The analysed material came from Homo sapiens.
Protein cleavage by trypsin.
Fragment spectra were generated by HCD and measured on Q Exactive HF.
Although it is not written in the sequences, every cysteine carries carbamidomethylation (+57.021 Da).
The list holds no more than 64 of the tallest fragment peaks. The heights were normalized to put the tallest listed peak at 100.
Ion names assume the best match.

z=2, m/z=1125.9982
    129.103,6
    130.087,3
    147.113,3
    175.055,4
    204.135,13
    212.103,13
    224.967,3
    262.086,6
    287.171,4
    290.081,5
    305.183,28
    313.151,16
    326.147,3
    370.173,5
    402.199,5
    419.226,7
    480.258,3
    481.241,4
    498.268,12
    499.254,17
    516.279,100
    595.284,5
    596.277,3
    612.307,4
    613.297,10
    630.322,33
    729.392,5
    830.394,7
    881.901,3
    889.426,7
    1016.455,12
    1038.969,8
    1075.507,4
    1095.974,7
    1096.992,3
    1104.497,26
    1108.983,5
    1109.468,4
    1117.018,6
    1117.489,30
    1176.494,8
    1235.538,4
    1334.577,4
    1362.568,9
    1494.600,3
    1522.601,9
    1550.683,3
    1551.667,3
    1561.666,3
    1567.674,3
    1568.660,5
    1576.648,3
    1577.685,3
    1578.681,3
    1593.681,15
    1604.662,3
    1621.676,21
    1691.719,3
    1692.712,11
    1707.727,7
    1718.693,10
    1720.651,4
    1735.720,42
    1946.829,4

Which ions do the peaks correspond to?
147.113 y1+
204.135 y2+
305.183 y3+
419.226 y4+
516.279 y5+
630.322 y6+
729.392 y7+
889.426 y8+
1075.507 y9+
1235.538 y10+
1577.685 y13+
881.901 y15++
1038.969 y18++
175.055 b1+
262.086 b2+
830.394 b7+
1016.455 b9+
1176.494 b10+
1362.568 b11+
1522.601 b12+
1621.676 b13+
1735.720 b14+
1946.829 b16+
129.103 y1-H2O+
130.087 y1-NH3+
287.171 y3-H2O+
402.199 y4-NH3+
498.268 y5-H2O+
499.254 y5-NH3+
612.307 y6-H2O+
613.297 y6-NH3+
1604.662 b13-NH3+
1718.693 b14-NH3+
1334.577 a11+
1494.600 a12+
1593.681 a13+
1707.727 a14+
1117.489 precursor-NH3++
212.103 int NP
290.081 int EC
313.151 int PNT
326.147 int NPN
370.173 int PNTG
1578.681 y13+ M+1

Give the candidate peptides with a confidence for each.
(+43.01)-MSLNGQRGECWCVNPNTGK [strong, 90%]

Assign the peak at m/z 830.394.
The peak at m/z 830.394 is b7+: the first 7 residues (MSLNGQR), charge 1+.

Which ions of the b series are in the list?
b1, b2, b7, b9, b10, b11, b12, b13, b14 and b16.